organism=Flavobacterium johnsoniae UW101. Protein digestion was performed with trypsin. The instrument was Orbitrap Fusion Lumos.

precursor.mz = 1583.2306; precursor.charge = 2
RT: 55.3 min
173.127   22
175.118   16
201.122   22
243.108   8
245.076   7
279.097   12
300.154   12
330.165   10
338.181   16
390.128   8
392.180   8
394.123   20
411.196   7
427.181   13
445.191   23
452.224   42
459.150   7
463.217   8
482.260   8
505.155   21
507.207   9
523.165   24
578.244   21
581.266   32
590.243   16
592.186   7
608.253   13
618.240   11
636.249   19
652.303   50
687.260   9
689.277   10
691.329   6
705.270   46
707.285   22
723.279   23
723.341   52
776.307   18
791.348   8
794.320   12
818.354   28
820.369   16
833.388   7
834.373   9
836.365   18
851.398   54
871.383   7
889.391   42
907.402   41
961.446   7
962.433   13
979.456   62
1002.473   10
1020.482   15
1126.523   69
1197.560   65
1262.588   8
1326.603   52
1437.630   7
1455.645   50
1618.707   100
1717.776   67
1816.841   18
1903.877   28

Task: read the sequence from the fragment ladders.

At charge 2+, a precursor m/z of 1583.2306 gives a neutral mass of 3164.447 Da.

The y-ion series, read from the C-terminus, with a start of 19.018 (water plus a proton):
y1 175.118: +156.100 = R
y2 338.181: +163.063 = Y
y3 452.224: +114.043 = N
y4 581.266: +129.042 = E
y5 652.303: +71.037 = A
y6 723.341: +71.038 = A
y7 851.398: +128.057 = Q
y8 979.456: +128.058 = Q
y9 1126.523: +147.067 = F
y10 1197.560: +71.037 = A
y11 1326.603: +129.043 = E
y12 1455.645: +129.042 = E
y13 1618.707: +163.062 = Y
y14 1717.776: +99.069 = V
y15 1816.841: +99.065 = V
y16 1903.877: +87.036 = S
The gap from the last y ion to the whole peptide (MH+) is 1261.58, which corresponds to an open gap

The b ions, taken from the N-terminus, build up from a proton (1.007):
b2 201.122: +200.115 = a gap that could be L/I + S, or T + V
b3 330.165: +129.043 = E
b4 445.191: +115.026 = D
b5 608.253: +163.062 = Y
b6 723.279: +115.026 = D
b7 836.365: +113.086 = L/I
b8 907.402: +71.037 = A
b9 1020.482: +113.080 = L/I
b11 1262.588: +242.106 = a gap that could be N + Q

Partial sequence: [200.115]EDYDLAL[242.106]SVVYEEAFQQAAENYR. L = Leu or Ile.

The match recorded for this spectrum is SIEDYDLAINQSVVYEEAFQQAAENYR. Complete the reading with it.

SI weighs 200.116, for the gap of 200.115.
NQ weighs 242.102, for the gap of 242.106.
The peptide's calculated mass is 3164.457 Da.

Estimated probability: 99%
Ions assigned:
- 175.12: y1
- 338.18: y2
- 452.22: y3
- 581.27: y4
- 652.30: y5
- 723.34: y6
- 851.40: y7
- 979.46: y8
- 1126.52: y9
- 1197.56: y10
- 1326.60: y11
- 1455.65: y12
- 1618.71: y13
- 1717.78: y14
- 1816.84: y15
- 1903.88: y16
- 201.12: b2
- 330.17: b3
- 445.19: b4
- 608.25: b5
- 723.28: b6
- 836.37: b7
- 907.40: b8
- 1020.48: b9
- 1262.59: b11
- 833.39: y7-H2O
- 834.37: y7-NH3
- 961.45: y8-H2O
- 962.43: y8-NH3
- 1437.63: y12-H2O
- 427.18: b4-H2O
- 590.24: b5-H2O
- 705.27: b6-H2O
- 818.35: b7-H2O
- 889.39: b8-H2O
- 1002.47: b9-H2O
- 173.13: a2
- 243.11: internal NQ
- 245.08: internal ED
- 279.10: internal DY
- 300.15: internal DLA
- 392.18: internal YDL
- 394.12: internal DYD
- 463.22: internal YDLA
- 507.21: internal DYDL
- 523.17: internal EDYD